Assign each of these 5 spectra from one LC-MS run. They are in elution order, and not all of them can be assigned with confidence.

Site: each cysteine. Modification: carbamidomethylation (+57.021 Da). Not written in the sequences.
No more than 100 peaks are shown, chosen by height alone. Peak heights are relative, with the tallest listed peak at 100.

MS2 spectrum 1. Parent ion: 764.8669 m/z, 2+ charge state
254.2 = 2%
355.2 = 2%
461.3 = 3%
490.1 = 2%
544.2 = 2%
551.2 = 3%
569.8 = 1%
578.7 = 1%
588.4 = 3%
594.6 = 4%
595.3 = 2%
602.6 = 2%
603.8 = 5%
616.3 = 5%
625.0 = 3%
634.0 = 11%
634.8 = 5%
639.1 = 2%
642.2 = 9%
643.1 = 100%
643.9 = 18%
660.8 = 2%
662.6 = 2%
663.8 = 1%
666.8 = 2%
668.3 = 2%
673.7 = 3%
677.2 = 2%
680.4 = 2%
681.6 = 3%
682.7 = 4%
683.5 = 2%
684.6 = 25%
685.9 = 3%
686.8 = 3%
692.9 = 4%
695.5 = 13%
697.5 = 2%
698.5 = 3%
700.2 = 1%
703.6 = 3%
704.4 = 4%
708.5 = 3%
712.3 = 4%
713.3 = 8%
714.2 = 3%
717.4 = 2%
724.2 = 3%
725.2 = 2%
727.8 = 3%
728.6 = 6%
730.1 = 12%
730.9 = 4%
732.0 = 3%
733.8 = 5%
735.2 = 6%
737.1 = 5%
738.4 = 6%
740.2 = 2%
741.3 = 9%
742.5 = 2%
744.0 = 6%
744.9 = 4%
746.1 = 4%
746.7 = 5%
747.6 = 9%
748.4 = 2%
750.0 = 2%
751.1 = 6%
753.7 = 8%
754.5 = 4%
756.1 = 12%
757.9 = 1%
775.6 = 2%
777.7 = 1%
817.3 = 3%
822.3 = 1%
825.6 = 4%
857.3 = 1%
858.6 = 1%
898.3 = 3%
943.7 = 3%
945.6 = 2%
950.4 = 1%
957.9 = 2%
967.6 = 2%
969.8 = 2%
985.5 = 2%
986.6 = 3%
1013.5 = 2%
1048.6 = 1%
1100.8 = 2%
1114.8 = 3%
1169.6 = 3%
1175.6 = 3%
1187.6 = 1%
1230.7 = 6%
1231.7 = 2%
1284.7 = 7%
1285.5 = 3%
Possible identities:
* LMPSN[Deamidated]QCHVTNVK: 90%
* LMPSNQ[Deamidated]CHVTNVK: 5%
Positional isomers that this scan does not fully resolve.
Mods: deamidation on N5 | Elemental formula: C63H105N19O21S2 | Calculated mass: 1527.7174 Da | Protein's organism: Eubacterium limosum | Measured neutral mass: 1527.719 Da
Annotation for the first candidate:
- y11²⁺, 643.1
- precursor-H2O²⁺, 756.1
- y11-H2O²⁺ or b11-NH3²⁺, 634.0
- b11²⁺, 642.2
- y11, 1284.7
- y4, 461.3
- y11 13C, 1285.5

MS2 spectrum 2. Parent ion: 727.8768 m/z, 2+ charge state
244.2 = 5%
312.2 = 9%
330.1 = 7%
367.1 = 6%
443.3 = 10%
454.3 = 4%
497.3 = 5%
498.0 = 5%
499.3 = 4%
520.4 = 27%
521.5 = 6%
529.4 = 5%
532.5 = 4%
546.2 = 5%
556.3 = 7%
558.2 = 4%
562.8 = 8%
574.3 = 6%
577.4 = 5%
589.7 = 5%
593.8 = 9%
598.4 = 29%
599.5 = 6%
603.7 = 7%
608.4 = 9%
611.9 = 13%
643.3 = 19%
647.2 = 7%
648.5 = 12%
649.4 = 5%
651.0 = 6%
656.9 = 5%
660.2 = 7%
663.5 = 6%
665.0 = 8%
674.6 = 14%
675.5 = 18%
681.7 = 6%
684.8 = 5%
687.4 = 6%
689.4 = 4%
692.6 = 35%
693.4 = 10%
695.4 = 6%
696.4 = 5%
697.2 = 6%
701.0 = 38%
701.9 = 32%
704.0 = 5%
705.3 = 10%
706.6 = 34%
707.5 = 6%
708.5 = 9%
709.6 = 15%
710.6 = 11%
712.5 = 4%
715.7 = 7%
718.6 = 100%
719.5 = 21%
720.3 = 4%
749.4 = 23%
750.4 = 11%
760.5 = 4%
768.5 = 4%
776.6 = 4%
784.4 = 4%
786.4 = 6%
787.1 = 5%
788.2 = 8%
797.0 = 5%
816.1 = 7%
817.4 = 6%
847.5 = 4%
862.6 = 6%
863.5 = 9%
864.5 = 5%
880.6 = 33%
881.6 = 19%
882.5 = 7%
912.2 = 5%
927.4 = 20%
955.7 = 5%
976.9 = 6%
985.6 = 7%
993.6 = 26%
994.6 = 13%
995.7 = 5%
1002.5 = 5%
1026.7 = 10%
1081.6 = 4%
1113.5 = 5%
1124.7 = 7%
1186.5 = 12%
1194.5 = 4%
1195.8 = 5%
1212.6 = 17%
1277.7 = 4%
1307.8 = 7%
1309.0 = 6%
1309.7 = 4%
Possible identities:
* EEAMLMTKPYLK selected as M+1: 99%
Mods: none | Elemental formula: C65H108N14O19S2 | Calculated mass: 1452.7357 Da | Measured neutral mass: 1453.739 Da (M+1 peak)
Annotation:
- precursor-H2O²⁺, 718.6
- y7, 880.6
- y10²⁺, 598.4
- y4, 520.4
- y8, 993.6
- y6, 749.4
- y7 13C, 881.6
- y8 13C, 994.6
- y5, 648.5
- y6 13C, 750.4
- b4-H2O, 443.3
- b6, 705.3
- y7-NH3, 863.5
- b3-H2O, 312.2
- b5-H2O, 556.3
- y9, 1124.7
- b3, 330.1
- b5, 574.3
- y4 13C, 521.5
- b6-H2O, 687.4
- y7-NH3 13C, 864.5
- y5 13C, 649.4
- y10, 1195.8

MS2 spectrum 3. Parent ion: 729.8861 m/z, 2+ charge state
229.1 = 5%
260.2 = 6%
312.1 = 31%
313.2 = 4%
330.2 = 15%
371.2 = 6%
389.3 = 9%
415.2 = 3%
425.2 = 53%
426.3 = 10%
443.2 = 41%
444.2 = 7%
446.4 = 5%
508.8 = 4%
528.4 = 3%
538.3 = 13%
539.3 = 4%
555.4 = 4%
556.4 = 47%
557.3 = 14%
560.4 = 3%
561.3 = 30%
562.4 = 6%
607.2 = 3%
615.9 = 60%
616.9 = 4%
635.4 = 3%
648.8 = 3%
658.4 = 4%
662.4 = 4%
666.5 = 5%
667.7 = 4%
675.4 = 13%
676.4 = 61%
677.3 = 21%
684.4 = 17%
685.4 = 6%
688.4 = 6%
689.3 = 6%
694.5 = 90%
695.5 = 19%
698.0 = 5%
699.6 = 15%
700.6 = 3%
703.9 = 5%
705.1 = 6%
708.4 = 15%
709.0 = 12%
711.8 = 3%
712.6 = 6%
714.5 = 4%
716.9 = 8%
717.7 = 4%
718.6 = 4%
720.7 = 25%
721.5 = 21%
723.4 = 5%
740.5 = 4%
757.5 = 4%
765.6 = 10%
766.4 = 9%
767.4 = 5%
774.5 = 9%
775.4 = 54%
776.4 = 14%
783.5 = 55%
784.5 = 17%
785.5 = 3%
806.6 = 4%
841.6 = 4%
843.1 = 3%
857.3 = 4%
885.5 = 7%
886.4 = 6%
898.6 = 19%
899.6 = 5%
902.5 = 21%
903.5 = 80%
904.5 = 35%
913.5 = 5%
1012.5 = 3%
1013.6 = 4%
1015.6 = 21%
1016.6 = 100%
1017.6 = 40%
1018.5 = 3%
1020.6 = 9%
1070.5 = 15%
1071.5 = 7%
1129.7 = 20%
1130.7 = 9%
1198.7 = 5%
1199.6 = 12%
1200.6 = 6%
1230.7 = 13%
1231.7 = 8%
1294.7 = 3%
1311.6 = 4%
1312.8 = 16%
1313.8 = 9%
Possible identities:
* DITIIQVDN[Deamidated]GELK: 98%
Mods: deamidation on N9 | Elemental formula: C63H107N15O24 | Calculated mass: 1457.7613 Da | Measured neutral mass: 1457.758 Da
Annotation:
- y9, 1016.6
- y8, 903.5
- y6, 676.4
- y11²⁺, 615.9
- b7, 783.5
- y7, 775.4
- b4-H2O, 425.2
- b5, 556.4
- b4, 443.2
- y9 13C, 1017.6
- y8 13C, 904.5
- b3-H2O, 312.1
- y5, 561.3
- y6 13C, 677.3
- y10, 1129.7
- b8, 898.6
- b6, 684.4
- b7 13C, 784.5
- b12, 1312.8
- b10, 1070.5
- b3, 330.2
- b5 13C, 557.3
- y7 13C, 776.4
- y11, 1230.7
- b5-H2O, 538.3
- b11, 1199.6
- b4-H2O 13C, 426.3
- y3, 389.3
- b12 13C, 1313.8
- y10 13C, 1130.7
- y11 13C, 1231.7
- b10 13C, 1071.5
- y8-H2O, 885.5
- b4 13C, 444.2
- y5 13C, 562.4
- b6 13C, 685.4
- y2, 260.2
- b11 13C, 1200.6
- b8 13C, 899.6
- y4, 446.4
- b2, 229.1
- b6-H2O, 666.5
- y9²⁺, 508.8
- b9, 1013.6
- b5-H2O 13C, 539.3
- y6-H2O, 658.4
- b12-H2O, 1294.7
- a5, 528.4
- a4, 415.2

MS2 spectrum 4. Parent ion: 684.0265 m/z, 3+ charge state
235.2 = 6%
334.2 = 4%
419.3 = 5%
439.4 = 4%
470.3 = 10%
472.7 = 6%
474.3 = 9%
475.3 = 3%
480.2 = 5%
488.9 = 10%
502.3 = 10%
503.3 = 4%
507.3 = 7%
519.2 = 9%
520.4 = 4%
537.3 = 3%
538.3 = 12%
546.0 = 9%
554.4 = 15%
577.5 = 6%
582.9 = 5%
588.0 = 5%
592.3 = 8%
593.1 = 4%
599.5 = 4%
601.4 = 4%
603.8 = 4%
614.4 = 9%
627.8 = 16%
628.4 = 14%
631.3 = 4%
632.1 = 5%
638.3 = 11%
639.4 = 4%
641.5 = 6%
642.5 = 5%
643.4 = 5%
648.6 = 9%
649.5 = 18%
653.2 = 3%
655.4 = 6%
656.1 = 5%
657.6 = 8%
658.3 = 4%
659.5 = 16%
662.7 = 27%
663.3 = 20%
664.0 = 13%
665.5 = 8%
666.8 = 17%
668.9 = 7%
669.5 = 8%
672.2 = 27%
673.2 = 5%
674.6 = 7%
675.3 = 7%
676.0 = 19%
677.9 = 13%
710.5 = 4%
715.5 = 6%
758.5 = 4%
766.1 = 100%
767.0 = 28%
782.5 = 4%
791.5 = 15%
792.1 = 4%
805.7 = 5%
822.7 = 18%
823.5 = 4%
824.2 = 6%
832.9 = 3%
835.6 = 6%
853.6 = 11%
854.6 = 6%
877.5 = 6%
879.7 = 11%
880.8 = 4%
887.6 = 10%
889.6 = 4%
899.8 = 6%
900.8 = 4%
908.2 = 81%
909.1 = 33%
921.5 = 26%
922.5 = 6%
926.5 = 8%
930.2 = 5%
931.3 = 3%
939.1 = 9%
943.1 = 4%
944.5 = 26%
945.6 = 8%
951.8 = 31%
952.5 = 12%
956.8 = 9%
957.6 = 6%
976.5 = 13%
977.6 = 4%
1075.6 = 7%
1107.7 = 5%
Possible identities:
* FSGNLYIACGISGAIQHLK selected as M+1: 98%
Mods: only the fixed ones | Elemental formula: C92H145N25O26S | Calculated mass: 2048.0513 Da | Measured neutral mass: 2049.058 Da (M+1 peak)
Annotation:
- y14²⁺, 766.1
- y17²⁺, 908.2
- y18²⁺, 951.8
- y15²⁺, 822.7
- y12²⁺, 627.8
- precursor-H2O³⁺, 677.9
- y16²⁺, 879.7
- y8, 853.6
- y5, 638.3
- b5-NH3, 502.3
- b5, 519.2
- y11²⁺, 592.3
- y8 13C, 854.6
- b2, 235.2
- b5-NH3 13C, 503.3
- y5 13C, 639.4
- b5 13C, 520.4

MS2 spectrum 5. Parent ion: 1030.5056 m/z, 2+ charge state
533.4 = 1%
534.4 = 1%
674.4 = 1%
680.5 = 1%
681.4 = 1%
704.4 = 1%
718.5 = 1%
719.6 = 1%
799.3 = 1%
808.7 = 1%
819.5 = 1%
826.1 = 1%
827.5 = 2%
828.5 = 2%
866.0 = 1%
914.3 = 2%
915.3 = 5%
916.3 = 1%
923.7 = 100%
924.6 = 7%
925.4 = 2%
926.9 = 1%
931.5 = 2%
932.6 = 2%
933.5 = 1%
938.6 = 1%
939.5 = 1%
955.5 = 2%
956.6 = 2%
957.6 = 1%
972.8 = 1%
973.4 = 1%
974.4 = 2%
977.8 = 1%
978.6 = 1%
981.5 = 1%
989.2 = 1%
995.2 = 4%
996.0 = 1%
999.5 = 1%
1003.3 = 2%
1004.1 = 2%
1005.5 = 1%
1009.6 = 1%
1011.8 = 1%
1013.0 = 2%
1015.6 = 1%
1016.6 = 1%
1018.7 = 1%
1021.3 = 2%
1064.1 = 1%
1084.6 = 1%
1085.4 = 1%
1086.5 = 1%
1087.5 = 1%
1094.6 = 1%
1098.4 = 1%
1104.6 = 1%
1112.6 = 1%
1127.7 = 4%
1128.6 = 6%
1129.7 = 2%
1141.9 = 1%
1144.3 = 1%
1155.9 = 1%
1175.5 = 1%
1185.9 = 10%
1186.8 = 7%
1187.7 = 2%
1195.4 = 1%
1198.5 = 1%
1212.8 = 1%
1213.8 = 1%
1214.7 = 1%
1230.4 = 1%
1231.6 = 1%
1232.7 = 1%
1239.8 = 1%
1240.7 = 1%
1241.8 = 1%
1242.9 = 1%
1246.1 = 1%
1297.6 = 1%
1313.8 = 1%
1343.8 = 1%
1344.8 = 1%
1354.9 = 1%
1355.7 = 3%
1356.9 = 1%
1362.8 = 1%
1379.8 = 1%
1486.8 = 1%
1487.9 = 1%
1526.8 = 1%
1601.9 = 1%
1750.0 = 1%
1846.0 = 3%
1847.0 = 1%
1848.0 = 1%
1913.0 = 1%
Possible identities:
* NVPFDMNITAQ[Deamidated]FFSDLAK selected as M+1: 45%
* NVPFDMN[Deamidated]ITAQFFSDLAK selected as M+1: 35%
* NVPFDMNITAQFFSDLAK selected as M+2: 10%
The extra dalton could be deamidation or an isotope peak.
Measured neutral mass: 2058.997 Da (M+1 peak)
Annotation for the first candidate:
- y16²⁺, 923.7
- y10, 1128.6
- y16, 1846.0
- y12, 1355.7
- y10 13C, 1129.7
- y16 13C, 1847.0
- y12 13C, 1356.9

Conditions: Organism of origin: Eubacterium limosum. The peptides come from proteins digested with trypsin. MS instrument: Orbitrap Fusion. Fragment masses are of low resolution, good to about 0.5 m/z.